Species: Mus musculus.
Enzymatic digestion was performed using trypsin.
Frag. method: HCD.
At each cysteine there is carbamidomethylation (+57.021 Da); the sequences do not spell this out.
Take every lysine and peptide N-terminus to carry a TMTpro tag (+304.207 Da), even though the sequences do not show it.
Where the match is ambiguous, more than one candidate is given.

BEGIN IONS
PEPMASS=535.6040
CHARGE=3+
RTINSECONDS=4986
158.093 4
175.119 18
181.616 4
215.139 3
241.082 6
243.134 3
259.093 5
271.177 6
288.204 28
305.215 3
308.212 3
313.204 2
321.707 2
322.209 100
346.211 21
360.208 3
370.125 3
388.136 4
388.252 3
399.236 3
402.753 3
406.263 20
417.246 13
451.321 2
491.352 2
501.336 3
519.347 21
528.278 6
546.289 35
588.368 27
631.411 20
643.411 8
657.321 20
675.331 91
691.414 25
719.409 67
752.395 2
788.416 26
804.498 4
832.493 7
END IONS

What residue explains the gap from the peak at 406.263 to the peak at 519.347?
Gap 113.084: leucine or isoleucine (L/I), residue mass 113.084.

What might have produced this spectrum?
TLS[+79.9663]MIEEEIR (prob. 99%)

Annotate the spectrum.
y1-NH3	158.093
y1	175.119
IE-CO internal	215.139
EE-H2O internal	241.082
IE internal	243.134
EE internal	259.093
y2-NH3	271.177
y2	288.204
cleaved tag	305.215
EEE-H2O internal	370.125
EEE internal	388.136
y3-H2O	399.236
b1	406.263
y3	417.246
a2	491.352
b2-H2O	501.336
b2	519.347
y4-H2O	528.278
y4	546.289
b3-H3PO4	588.368
y5-H2O	657.321
y5	675.331
b4-H3PO4	719.409
y6	788.416
b5-H3PO4	832.493

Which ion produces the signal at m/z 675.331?
m/z 675.331, ion y5, the last 5 residues (EEEIR), charge 1+.

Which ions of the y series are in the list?
y1, y2, y3, y4, y5 and y6.

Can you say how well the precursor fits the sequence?
Expected m/z 535.6024; deviation +3.0 ppm.

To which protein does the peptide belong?
PALM2-AKAP2 fusion protein (Pakap, O54931), residues 934 to 943.